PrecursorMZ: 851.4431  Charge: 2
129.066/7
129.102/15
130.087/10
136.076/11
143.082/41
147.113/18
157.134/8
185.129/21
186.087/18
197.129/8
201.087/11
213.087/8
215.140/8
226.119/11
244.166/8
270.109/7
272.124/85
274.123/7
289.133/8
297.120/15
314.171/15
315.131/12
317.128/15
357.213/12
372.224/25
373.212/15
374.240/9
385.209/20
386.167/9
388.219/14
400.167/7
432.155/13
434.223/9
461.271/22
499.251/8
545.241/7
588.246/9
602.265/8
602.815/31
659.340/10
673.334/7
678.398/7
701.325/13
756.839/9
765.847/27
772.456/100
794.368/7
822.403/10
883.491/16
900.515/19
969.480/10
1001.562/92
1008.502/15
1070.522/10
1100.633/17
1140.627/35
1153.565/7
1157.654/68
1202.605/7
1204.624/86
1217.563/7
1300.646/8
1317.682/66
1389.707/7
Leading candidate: AAEIC[Carbamidomethyl]GVTQPTLSAGVK
Confidence: confident
Not ruled out: n/a
Mods: carbamidomethylation on C5
Elemental formula: C72H124N20O25S
Calculated mass: 1700.8767 Da
Precursor mass error: -3.0 ppm
Backbone bonds with an ion: 11 of 16
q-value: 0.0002
Protein match: LysR family transcriptional regulator (EHO51_01440, A0A3G8MB57)
Neutral mass: 1700.872 Da
Ion assignments:
* 147.113 = y1
* 374.240 = y4
* 461.271 = y5
* 772.456 = y8
* 900.515 = y9
* 1001.562 = y10
* 1100.633 = y11
* 1157.654 = y12
* 1317.682 = y13
* 659.340 = y13^2
* 143.082 = b2
* 272.124 = b3
* 385.209 = b4
* 545.241 = b5
* 602.265 = b6
* 701.325 = b7
* 129.102 = y1-18
* 130.087 = y1-17
* 357.213 = y4-17
* 883.491 = y9-17
* 1140.627 = y12-17
* 1300.646 = y13-17
* 673.334 = a7
* 129.066 = internal AG
* 197.129 = internal TL-18
* 201.087 = internal AE
* 215.140 = internal TL
* 226.119 = internal QP
* 274.123 = internal IC[Carbamidomethyl]
* 314.171 = internal AEI
* 317.128 = internal C[Carbamidomethyl]GV

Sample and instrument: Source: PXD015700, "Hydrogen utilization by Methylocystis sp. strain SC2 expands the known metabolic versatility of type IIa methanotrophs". Sample from Methylocystis hydrogenophila. The proteins had been digested by trypsin. Note that the instrument was Q Exactive.